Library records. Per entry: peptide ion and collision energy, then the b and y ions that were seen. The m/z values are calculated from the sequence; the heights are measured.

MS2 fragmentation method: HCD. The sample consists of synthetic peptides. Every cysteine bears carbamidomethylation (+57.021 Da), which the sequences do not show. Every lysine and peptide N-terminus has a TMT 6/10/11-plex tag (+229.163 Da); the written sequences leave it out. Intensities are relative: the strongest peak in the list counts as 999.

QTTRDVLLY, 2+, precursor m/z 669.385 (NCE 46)
[182.081,108] [y1]  [295.165,46] [y2]  [358.229,400] [b1]  [358.716,123] [b4++]  [416.230,999] [b5++]
[459.276,277] [b2]  [465.764,108] [b6++]  [522.306,46] [b7++]  [560.324,261] [b3]  [716.425,46] [b4]
[778.446,31] [y6]  [831.452,123] [b5]  [879.493,31] [y7]  [930.521,31] [b6]  [980.541,46] [y8]

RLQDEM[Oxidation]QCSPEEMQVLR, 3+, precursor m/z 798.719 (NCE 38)
[175.119,450] [y1]  [193.639,40] [b1++]  [250.181,20] [b2++]  [288.203,90] [y2]  [314.211,70] [b3++]
[371.724,999] [b4++]  [386.271,70] [b1]  [387.271,90] [y3]  [436.245,380] [b5++]  [499.355,30] [b2]
[501.258,150] [y8++]  [509.763,60] [b6++]  [515.330,130] [y4]  [544.774,30] [y9++]  [573.792,90] [b7++]
[627.414,50] [b3]  [646.370,240] [y5]  [653.808,60] [b8++]  [688.818,20] [y11++]  [697.324,50] [b9++]
[742.441,210] [b4]  [775.413,270] [y6]  [871.484,110] [b5]  [874.893,50] [b12++]  [904.456,160] [y7]
[1001.508,639] [y8]  [1004.942,20] [y16++]  [1088.541,260] [y9]  [1248.571,70] [y10]

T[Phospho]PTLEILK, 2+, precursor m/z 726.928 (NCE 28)
[376.276,120] [y1]  [411.184,999] [b1]  [489.360,80] [y2]  [602.444,70] [y3]  [722.369,20] [b4]
[731.486,80] [y4]  [844.570,40] [y5]  [851.411,20] [b5]  [964.495,10] [b6]  [1042.671,609] [y7]

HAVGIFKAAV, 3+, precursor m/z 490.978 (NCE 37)
[118.086,60] [y1]  [184.118,70] [b1++]  [189.123,70] [y2]  [219.637,130] [b2++]  [260.160,10] [y3]
[269.171,110] [b3++]  [297.682,430] [b4++]  [354.224,90] [b5++]  [367.229,509] [b1]  [427.758,30] [b6++]
[438.266,719] [b2]  [537.335,310] [b3]  [594.356,999] [b4]  [606.387,170] [b7++]  [617.418,190] [y4]
[641.905,60] [b8++]  [677.424,30] [b9++]  [707.440,260] [b5]  [764.487,210] [y5]  [854.509,10] [b6]
[877.571,10] [y6]  [934.592,50] [y7]

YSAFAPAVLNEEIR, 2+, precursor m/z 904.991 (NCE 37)
[175.119,749] [y1]  [288.203,999] [y2]  [393.234,919] [b1]  [417.246,320] [y3]  [480.266,709] [b2]
[520.790,10] [y9++]  [546.288,80] [y4]  [551.303,819] [b3]  [660.331,80] [y5]  [698.371,839] [b4]
[769.408,849] [b5]  [773.415,100] [y6]  [866.461,50] [b6]  [872.484,50] [y7]  [937.498,280] [b7]
[943.521,50] [y8]  [1036.567,180] [b8]  [1040.573,649] [y9]  [1111.611,260] [y10]  [1149.651,50] [b9]
[1258.679,150] [y11]  [1263.693,10] [b10]  [1329.716,80] [y12]  [1416.748,110] [y13]

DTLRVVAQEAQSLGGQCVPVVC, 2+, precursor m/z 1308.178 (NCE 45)
[179.048,999] [y1]  [278.117,649] [y2]  [345.197,340] [b1]  [446.245,170] [b2]  [474.238,130] [y4]
[559.329,130] [b3]  [715.430,140] [b4]  [720.904,609] [b11++]  [764.420,390] [b12++]  [814.498,50] [b5]
[820.962,50] [b13++]  [849.473,140] [b14++]  [877.984,100] [b15++]  [913.567,70] [b6]  [942.013,60] [b16++]
[984.604,120] [b7]  [1112.662,90] [b8]  [1241.705,200] [b9]  [1312.742,100] [b10]  [1440.801,50] [b11]
[1527.833,20] [b12]

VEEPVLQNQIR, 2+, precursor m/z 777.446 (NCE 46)
[175.119,609] [y1]  [288.203,130] [y2]  [329.239,569] [b1]  [416.262,80] [y3]  [458.281,689] [b2]
[530.305,80] [y4]  [587.324,999] [b3]  [658.363,70] [y5]  [684.377,460] [b4]  [771.447,60] [y6]
[783.445,569] [b5]  [870.516,20] [y7]  [896.529,120] [b6]  [967.568,270] [y8]  [1024.588,20] [b7]
[1096.611,50] [y9]  [1138.631,10] [b8]  [1225.654,40] [y10]  [1379.773,30] [b10]

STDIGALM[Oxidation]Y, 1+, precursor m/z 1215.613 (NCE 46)
[317.202,160] [b1]  [418.250,100] [b2]  [533.277,999] [b3]  [646.361,100] [b4]  [703.382,220] [b5]
[774.419,50] [b6]